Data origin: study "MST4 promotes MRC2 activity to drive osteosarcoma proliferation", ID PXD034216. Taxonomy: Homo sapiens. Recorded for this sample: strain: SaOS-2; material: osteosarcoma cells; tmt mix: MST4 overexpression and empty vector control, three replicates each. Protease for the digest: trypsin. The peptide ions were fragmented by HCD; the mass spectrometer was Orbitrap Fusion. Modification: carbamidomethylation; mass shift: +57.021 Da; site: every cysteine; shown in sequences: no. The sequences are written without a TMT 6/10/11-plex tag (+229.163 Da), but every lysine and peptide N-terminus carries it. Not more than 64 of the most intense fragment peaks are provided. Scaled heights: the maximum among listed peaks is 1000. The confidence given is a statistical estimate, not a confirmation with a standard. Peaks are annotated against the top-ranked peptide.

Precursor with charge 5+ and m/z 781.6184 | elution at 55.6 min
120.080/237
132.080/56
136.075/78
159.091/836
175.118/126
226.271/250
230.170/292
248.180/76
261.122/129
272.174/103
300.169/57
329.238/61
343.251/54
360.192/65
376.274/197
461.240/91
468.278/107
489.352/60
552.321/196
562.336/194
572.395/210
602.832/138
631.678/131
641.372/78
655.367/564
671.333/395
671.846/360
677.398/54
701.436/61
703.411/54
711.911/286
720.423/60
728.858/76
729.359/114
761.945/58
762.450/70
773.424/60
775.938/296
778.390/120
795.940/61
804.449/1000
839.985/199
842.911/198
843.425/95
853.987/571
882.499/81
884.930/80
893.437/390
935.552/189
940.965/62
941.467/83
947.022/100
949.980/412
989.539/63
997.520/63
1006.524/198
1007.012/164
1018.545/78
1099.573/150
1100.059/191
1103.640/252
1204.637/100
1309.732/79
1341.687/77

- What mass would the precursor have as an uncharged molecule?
  From (m/z − 1.00728) × 5 we get 3903.056 Da.

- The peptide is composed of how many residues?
  Length: 29 residues.

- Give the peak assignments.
  159.091: imm W | 175.118: y1 | 230.170: whole tag | 272.174: int(WL-CO) | 300.169: int(WL) | 329.238: b1 | 562.336: b8++ | 655.367: b10++ | 711.911: b11++ | 728.858: y9++ | 729.359: y9++ iso1 | 775.938: b12++ | 778.390: y10++ | 795.940: b13-NH3++ | 804.449: b13++ | 842.911: y11++ | 853.987: b14++ | 884.930: y12-NH3++ | 893.437: y12++ | 941.467: y13-NH3++ | 947.022: b15++ | 949.980: y13++ | 997.520: y14-H2O++ | 1006.524: y14++ | 1018.545: y6 | 1309.732: b10 | 1341.687: y8

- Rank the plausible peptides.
  VVVRPVEDGEIQGVWLLTEVDHWNNEKER, confident

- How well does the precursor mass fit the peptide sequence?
  Using the theoretical m/z of 781.6210, one obtains an error of -3.3 ppm.